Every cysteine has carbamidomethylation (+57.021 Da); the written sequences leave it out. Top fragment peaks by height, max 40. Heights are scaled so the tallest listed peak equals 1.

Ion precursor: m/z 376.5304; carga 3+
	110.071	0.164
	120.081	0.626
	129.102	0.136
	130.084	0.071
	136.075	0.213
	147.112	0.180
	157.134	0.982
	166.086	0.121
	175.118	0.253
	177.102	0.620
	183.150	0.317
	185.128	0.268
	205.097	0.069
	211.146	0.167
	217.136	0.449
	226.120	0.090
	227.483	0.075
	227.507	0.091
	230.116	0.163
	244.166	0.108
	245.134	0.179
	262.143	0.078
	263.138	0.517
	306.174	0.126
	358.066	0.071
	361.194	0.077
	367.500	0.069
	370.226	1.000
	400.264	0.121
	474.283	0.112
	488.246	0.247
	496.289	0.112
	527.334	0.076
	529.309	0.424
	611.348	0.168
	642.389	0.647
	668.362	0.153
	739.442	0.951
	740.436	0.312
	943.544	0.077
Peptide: ALSGMGHLWR
Assignment confidence: 99%
Modifications: none; Molecular formula: C50H78N16O12S; Intensity explained: 23%; Backbone bonds with an ion: 6 of 9; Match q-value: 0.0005; Protein: tRNA (guanine(6)-N(2))-methyltransferase THUMP3 (THUMPD3, Q2T9W2); Residues: 455-464; Organism: Bos taurus
Annotation:
110.071	imm H
157.134	a2
175.118	y1
185.128	b2
244.166	a3
306.174	y4^2
361.194	y2
474.283	y3
611.348	y4
668.362	y5

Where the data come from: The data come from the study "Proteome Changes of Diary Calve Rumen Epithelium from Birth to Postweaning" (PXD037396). Taxon: Bos taurus. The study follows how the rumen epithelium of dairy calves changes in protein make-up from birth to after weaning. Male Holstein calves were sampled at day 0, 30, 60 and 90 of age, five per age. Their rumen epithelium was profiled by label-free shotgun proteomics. Sample details: strain: Holstein; material: rumen epithelium. Proteins were subjected to digestion with trypsin. The spectra come from Q Exactive HF, and fragmentation was by HCD.